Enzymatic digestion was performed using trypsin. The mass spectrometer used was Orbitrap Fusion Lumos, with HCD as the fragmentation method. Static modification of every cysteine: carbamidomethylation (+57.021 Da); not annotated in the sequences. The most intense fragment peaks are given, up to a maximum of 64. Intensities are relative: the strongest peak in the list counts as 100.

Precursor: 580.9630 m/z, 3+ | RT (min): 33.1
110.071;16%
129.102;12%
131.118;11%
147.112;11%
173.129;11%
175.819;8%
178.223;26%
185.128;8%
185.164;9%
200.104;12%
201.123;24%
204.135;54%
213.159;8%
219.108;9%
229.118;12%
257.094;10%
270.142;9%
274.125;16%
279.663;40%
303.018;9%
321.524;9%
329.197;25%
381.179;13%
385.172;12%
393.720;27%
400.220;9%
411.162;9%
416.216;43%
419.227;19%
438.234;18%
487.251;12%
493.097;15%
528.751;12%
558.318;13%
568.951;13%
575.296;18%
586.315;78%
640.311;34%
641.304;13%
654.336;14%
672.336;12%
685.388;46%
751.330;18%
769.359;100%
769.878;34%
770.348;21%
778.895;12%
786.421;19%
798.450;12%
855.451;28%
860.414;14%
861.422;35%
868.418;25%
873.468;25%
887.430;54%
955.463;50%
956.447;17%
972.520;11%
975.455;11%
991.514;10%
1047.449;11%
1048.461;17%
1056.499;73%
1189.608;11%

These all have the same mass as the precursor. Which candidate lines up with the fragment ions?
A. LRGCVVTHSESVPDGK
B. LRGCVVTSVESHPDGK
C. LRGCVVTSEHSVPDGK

Best fit: B
Compare the matched b and y ions: 11 for A, 17 for B and 13 for C.

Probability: 99%
Peak labels:
  110.071 H immonium
  129.102 y1-H2O
  147.112 y1
  173.129 internal VT-CO
  201.123 internal VT
  204.135 y2
  229.118 internal VE
  385.172 y7 2+
  393.720 b7 2+
  416.216 y4
  487.251 b4
  528.751 y10 2+
  558.318 a5
  575.296 precursor-NH3 3+
  586.315 b5
  640.311 y6
  654.336 b12-H2O 2+
  685.388 b6
  751.330 y7-H2O
  769.359 y7
  786.421 b7
  855.451 b8-H2O
  868.418 y8
  873.468 b8
  955.463 y9
  972.520 b9
  1056.499 y10